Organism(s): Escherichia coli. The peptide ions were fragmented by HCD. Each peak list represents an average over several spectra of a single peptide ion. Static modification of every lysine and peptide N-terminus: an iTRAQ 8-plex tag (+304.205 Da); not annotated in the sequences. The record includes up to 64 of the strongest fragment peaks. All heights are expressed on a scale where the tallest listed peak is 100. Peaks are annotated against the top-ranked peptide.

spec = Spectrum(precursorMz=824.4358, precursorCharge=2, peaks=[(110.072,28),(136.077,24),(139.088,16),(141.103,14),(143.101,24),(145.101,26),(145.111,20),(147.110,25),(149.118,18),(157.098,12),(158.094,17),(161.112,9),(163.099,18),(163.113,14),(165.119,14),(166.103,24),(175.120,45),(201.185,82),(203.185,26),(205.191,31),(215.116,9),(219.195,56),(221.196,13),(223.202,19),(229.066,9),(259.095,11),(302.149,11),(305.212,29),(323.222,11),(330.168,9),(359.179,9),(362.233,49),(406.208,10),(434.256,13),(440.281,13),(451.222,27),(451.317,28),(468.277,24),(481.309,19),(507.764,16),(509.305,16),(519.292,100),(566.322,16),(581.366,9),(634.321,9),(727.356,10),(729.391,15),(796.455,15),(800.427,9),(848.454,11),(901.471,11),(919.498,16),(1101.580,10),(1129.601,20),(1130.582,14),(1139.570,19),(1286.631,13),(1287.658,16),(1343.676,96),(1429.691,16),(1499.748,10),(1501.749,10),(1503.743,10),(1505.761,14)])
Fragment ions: 175.120 y1, 406.208 y4, 519.292 y5, 634.321 y6, 848.454 y8, 919.498 y9, 1139.570 y11, 1286.631 y12, 362.233 b1, 509.305 b2, 566.322 b3, 729.391 b4, 800.427 b5, 901.471 b6, 1129.601 b8, 158.094 y1-NH3, 215.116 y2-NH3, 302.149 y3-NH3, 481.309 a2, 1101.580 a8, 330.168 int(TLD), 136.077 imm(Y), 305.212 intact tag
Peptide candidates:
* GFGYATLDISSGR (confidence 99%)
Mods: only the fixed ones
Chemical formula: C66[13C]7H114N19[15N]O23
Calculated mass: 1646.8571 Da
Intensity explained: 36%
Backbone bonds with an ion: 10 of 12
From protein: DNA mismatch repair protein MutS (mutS, P23909)